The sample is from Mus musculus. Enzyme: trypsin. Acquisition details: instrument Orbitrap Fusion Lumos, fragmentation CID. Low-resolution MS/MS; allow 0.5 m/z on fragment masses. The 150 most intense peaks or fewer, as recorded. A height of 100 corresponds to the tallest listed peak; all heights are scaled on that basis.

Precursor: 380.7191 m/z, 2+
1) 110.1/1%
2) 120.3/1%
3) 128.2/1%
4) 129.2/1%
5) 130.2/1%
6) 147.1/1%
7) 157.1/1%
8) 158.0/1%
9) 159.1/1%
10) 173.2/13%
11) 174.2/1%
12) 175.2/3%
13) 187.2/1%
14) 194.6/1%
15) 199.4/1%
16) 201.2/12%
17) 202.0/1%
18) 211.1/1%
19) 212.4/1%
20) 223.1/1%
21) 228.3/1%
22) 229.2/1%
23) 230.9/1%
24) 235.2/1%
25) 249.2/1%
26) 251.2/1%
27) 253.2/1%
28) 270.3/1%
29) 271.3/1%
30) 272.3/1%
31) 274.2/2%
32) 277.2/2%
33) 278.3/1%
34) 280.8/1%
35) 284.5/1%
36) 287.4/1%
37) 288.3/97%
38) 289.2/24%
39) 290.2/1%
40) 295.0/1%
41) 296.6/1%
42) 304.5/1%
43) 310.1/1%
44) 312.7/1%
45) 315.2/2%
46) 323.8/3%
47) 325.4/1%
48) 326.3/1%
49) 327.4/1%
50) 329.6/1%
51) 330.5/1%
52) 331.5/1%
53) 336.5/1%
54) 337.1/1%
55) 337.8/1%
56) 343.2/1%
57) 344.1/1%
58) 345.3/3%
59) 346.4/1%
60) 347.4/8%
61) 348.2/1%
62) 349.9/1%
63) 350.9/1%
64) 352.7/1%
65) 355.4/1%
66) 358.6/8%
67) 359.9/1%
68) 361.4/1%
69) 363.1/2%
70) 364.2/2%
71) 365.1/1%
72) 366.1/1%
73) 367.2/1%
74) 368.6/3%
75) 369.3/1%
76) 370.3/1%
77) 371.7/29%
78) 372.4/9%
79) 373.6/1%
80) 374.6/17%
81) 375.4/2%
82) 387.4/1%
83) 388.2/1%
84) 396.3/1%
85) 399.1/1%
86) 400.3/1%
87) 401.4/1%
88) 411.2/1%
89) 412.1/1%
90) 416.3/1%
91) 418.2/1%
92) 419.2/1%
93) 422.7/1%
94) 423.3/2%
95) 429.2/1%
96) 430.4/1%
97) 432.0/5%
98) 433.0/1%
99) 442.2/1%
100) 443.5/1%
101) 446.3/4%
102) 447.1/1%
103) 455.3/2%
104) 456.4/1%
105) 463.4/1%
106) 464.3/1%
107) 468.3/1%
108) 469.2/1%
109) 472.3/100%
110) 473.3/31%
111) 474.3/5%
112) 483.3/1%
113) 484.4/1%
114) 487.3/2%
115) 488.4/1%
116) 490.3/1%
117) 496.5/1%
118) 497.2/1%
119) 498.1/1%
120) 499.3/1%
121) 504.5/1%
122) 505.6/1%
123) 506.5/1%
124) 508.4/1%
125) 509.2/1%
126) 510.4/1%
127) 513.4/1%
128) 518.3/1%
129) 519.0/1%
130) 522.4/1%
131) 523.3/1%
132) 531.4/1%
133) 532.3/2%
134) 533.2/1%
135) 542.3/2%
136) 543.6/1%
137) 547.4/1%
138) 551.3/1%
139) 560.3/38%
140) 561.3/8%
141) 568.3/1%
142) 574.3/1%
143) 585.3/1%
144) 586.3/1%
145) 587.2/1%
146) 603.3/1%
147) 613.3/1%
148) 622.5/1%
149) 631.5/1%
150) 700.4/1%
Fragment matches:
288.3	y_2 or b_3
371.7	precursor-H2O(2+)
345.3	b_4
175.2	y_1
Peptide candidates:
  EGTGKIR: 35%
  SINTAVR: 20%
  SDAAKLR: 15%
  SVSAQIR: 10%
The fragments do not clearly separate these candidates.
Neutral mass: 759.424 Da